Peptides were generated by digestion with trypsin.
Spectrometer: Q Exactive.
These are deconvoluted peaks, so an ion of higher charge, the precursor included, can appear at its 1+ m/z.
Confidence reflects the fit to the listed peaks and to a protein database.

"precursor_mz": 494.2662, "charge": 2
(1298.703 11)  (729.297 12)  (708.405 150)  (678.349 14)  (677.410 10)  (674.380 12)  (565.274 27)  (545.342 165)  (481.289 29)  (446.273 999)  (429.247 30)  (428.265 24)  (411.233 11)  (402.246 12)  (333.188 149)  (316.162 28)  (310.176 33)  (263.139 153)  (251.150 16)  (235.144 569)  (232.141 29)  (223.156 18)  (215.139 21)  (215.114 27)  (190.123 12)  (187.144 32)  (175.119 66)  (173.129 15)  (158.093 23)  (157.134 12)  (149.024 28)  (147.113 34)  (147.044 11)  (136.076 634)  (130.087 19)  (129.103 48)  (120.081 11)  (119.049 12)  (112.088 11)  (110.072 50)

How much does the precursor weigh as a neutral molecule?
Evaluating 2 × (m/z − 1.00728) gives 986.518 Da.

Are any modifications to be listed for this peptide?
No modifications to list.

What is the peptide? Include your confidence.
HLDAQIYK, 0.98

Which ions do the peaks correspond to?
- 110.072: H immonium
- 129.103: y1-H2O
- 130.087: y1-NH3
- 136.076: Y immonium
- 147.113: y1
- 223.156: a2
- 251.150: b2
- 310.176: y2
- 565.274: b5
- 678.349: b6